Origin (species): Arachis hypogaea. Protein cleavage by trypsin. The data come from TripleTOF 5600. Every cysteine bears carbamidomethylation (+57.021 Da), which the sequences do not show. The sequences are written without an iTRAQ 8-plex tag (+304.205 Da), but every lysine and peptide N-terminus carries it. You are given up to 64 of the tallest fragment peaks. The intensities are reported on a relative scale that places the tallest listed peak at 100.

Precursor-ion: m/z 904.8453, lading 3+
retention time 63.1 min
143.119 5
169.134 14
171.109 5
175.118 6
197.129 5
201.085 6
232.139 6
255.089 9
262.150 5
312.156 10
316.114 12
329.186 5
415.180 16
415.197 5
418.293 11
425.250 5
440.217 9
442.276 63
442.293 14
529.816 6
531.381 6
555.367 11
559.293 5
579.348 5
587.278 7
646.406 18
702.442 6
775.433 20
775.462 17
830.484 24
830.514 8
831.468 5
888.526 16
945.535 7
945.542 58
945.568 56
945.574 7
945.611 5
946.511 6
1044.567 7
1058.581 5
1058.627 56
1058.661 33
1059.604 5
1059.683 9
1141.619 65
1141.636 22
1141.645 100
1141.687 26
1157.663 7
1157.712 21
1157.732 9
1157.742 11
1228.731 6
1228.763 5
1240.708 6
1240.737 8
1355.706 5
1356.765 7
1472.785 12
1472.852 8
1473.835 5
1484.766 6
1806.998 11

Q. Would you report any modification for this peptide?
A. No, none to report.

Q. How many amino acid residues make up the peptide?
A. 22 amino acid residues.

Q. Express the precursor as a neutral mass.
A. 2711.514 Da, obtained as 3 × (m/z − 1.00728).

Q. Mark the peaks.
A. y1 +R (175.118), y2 +G (232.139), y4 +PL (442.276), y5 +L (555.367), y6 +F (702.442), y7 +Q (830.484), y9 +VD (1044.567), y10 +P (1141.636), y11 +V (1240.708), y12 +D (1355.706), y13 +E (1484.766), b1 +L (418.293), b2 +L (531.381), b3 +D (646.406), b4 +E (775.462), b5 +L (888.526), b6 +G (945.568), b7 +I (1058.627), b8 +V (1157.712), b9 +A (1228.731), y4-NH3 (425.250), y17-H2O (1806.998), int(VP-CO) (169.134), int(VP) (197.129), int(AE) (201.085), int(DVP) (312.156), int(AED) (316.114), int(DELG) (415.180), int(PVDQF) (587.278)

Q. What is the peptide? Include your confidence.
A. LLDELGIVAEDVPVDQFLPLGR [firm, 99%]

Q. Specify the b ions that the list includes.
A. b1, b2, b3, b4, b5, b6, b7, b8 and b9.

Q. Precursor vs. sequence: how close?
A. Calculated m/z 904.8424 implies an error of +3.3 ppm.

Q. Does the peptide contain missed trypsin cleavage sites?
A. Zero missed sites.